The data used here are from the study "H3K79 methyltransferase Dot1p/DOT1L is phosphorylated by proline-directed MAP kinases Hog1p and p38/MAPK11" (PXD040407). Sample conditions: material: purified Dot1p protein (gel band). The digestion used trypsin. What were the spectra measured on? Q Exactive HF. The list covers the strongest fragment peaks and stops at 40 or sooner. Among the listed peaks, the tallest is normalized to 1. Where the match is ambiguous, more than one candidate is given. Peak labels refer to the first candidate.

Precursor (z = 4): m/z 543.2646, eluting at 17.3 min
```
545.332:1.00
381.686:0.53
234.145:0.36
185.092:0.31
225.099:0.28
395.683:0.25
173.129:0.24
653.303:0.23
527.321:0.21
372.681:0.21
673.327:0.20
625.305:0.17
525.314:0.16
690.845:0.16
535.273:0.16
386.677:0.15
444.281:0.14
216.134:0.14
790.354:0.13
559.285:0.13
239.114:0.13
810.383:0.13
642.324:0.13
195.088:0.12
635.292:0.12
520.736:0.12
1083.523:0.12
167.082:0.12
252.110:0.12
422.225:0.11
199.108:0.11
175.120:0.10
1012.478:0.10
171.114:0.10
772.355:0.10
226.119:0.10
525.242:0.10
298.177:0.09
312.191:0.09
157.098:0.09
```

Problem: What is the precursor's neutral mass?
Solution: In daltons, 2169.029, from (m/z − 1.00728) × 4.

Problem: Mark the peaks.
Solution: 234.15 y(2), 422.23 y(4), 559.29 y(5), 673.33 y(6), 810.38 y(7), 1012.48 y(9), 1083.52 y(10), 642.32 y(12)^2, 690.85 y(13)^2, 225.10 b(2), 525.24 b(5), 653.30 b(7), 790.35 b(8), 395.68 b(8)^2, 216.13 y(2)-H2O, 635.29 b(7)-H2O, 772.36 b(8)-H2O, 386.68 b(8)-H2O^2, 625.31 a(7), 298.18 internal-PSI

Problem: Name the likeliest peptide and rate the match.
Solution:
* HSKGDAGHPSIATTHNHSTSK 0.99

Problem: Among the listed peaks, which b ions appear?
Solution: b2, b5, b7 and b8.

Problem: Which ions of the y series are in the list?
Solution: y2, y4, y5, y6, y7, y9, y10, y12 and y13.